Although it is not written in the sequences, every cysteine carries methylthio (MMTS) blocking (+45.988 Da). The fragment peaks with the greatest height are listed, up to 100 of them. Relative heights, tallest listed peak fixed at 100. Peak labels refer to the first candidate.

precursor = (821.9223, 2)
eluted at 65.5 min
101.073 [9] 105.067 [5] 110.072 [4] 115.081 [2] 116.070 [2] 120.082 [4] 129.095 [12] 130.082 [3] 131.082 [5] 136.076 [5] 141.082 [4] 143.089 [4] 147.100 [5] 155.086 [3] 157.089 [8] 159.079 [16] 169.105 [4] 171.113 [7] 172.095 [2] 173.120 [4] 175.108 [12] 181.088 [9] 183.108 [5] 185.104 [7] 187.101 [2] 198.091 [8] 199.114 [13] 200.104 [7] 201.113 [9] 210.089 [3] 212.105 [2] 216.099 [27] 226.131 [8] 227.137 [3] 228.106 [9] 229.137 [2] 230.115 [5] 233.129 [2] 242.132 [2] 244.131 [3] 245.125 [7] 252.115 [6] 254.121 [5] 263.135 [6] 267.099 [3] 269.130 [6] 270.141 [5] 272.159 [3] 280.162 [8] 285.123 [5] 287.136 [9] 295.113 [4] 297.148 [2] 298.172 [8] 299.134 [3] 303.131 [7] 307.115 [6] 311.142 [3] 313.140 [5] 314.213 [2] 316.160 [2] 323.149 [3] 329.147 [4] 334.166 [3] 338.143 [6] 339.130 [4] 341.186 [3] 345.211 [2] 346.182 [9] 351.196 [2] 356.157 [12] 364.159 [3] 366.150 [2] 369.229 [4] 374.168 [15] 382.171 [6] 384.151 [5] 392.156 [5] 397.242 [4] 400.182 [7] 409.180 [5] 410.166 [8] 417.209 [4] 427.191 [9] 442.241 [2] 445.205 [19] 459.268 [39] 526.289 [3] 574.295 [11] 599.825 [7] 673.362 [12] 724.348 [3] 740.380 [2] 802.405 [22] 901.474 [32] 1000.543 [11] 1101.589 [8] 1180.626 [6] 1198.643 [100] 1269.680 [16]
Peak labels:
y(3) +GNR 346.18
y(4) +L 459.27
y(5) +D 574.30
y(6) +V 673.36
y(7) +E 802.41
y(8) +V 901.47
y(9) +V 1000.54
y(10) +T 1101.59
y(11) +P 1198.64
y(11)^2 599.83
y(12) +A 1269.68
b(2) +AS 159.08
b(4) +SQ 374.17
b(5) +A 445.21
y(4)-NH3 442.24
y(11)-H2O 1180.63
b(4)-H2O 356.16
b(5)-H2O 427.19
a(2) 131.08
a(5) 417.21
LG internal 171.11
QA internal 200.10
SQ internal 216.10
SQA internal 287.14
SSQ internal 303.13
PTVV internal 397.24
DLGN internal 400.18
PTVVE internal 526.29
Top hit: ASSQAPTVVEVDLGNR, 99%
Modifications: none; Mass error: -1.3 ppm; Intensity explained: 55%; Bonds covered: 11 of 15; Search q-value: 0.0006; Neutral mass: 1641.830 Da; Order taken from the database: A1-S2, S3-Q4, G14-R16

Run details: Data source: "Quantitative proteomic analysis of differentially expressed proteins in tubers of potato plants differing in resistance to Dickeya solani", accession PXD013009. The sample originates from Solanum tuberosum. Lyophilized tuber tissue solubilized in ammonium bicarbonate/SDS, acetone precipitated, Lys-C and trypsin digested; nanoACQUITY BEH C18 nano-LC (5-35% acetonitrile, 180 min) coupled to Q Exactive, data-dependent MS/MS. Sample details: material: tuber tissue. The proteins were cleaved with trypsin. These spectra were measured on Q Exactive.